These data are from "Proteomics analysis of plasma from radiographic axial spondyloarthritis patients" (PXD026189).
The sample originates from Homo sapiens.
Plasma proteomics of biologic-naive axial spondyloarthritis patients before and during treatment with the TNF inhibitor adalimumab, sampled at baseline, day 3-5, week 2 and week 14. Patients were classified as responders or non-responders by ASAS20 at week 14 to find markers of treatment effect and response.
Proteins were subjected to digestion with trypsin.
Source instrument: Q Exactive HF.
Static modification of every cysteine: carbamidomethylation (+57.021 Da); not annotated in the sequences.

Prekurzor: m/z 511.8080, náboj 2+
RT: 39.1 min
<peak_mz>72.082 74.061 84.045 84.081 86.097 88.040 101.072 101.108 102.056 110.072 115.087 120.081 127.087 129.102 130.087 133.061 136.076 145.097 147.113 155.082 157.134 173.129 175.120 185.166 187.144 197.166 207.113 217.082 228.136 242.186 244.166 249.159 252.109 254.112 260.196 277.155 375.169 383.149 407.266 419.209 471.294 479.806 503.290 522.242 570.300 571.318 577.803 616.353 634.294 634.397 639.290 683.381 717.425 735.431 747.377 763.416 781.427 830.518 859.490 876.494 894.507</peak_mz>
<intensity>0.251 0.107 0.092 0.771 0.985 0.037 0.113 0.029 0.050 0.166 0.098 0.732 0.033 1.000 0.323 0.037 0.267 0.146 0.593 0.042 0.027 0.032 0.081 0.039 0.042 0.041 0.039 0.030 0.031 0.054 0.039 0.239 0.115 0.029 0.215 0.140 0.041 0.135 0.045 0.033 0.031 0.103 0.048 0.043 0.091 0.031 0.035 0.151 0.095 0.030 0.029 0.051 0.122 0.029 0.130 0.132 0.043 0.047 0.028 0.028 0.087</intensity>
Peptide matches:
* KLM[Oxidation]NIFLK | 0.99
Molecular formula: C48H83N11O11S | Calculated monoisotopic mass: 1021.5994 Da | Precursor mass error: +2.0 ppm | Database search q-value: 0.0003 | Protein match: Complement C3 (C3, P01024) | Position in protein: 789-796 | Organism: Homo sapiens | Neutral mass: 1021.601 Da | Specificity: one end was not made by the enzyme | Order not shown by the fragments: N4-I5
Identified fragments: 147.11: y(1) | 260.20: y(2) | 407.27: y(3) | 634.40: y(5) | 781.43: y(6) | 894.51: y(7) | 242.19: b(2) | 616.35: b(5) | 763.42: b(6) | 876.49: b(7) | 129.10: y(1)-H2O | 130.09: y(1)-NH3 | 717.43: y(6)-CH4SO | 830.52: y(7)-CH4SO | 859.49: b(7)-NH3 | 101.11: a(1) | 479.81: precursor-CH4SO^2 | 503.29: precursor-NH3^2 | 228.14: NI internal | 375.17: LM[Oxidation]N internal | 84.08: imm. K-NH3 | 86.10: imm. L/I | 120.08: imm. F